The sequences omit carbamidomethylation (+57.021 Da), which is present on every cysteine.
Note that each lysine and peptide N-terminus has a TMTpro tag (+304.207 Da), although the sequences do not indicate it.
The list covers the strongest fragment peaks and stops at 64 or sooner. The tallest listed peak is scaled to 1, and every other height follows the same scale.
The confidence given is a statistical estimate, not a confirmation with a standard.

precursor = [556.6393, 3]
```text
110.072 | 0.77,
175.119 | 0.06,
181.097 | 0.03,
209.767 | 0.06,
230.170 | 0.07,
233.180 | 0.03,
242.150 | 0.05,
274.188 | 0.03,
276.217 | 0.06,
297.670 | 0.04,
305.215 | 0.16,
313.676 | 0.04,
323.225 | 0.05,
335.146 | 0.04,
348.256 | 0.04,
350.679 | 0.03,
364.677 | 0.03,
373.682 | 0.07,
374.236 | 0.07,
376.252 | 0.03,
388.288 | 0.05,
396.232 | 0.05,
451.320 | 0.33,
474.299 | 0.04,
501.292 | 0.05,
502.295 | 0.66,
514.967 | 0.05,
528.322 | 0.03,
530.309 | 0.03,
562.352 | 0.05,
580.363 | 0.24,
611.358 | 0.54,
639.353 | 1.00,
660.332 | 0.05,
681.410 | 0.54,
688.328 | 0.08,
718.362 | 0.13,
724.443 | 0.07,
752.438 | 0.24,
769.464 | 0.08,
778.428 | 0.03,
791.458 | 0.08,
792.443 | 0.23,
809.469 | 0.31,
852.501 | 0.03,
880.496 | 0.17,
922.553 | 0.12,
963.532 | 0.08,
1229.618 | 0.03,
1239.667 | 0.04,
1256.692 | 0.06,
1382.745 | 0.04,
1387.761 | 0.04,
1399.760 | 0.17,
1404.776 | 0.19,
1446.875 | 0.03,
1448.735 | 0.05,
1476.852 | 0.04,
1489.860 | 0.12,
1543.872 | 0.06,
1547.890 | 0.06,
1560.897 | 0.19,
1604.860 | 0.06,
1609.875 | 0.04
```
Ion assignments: 451.320 y1 +K; 580.363 y2 +E; 681.410 y3 +T; 809.469 y4 +Q; 922.553 y5 +L; 373.682 b3^2 +CQH[Oxidation]; 562.352 y2-18; 791.458 y4-18; 792.443 y4-17; 396.232 y4-18^2; 364.677 b3-18^2; 718.362 a3; 110.072 immonium H; 305.215 whole tag
Rank 1: CQH[Oxidation]LQTEK (0.65)
Neutral mass: 1666.896 Da

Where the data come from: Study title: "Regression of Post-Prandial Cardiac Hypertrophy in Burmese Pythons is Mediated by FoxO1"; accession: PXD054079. Sample source (organism): Python bivittatus. Sample details: material: heart ventricle tissue; mixed: pooled feeding timepoints (TMT multiplex). The sample was digested using trypsin. The instrument was Q Exactive HF-X. The peak lists were processed by MaxQuant, which moves fragments of known charge to their 1+ m/z.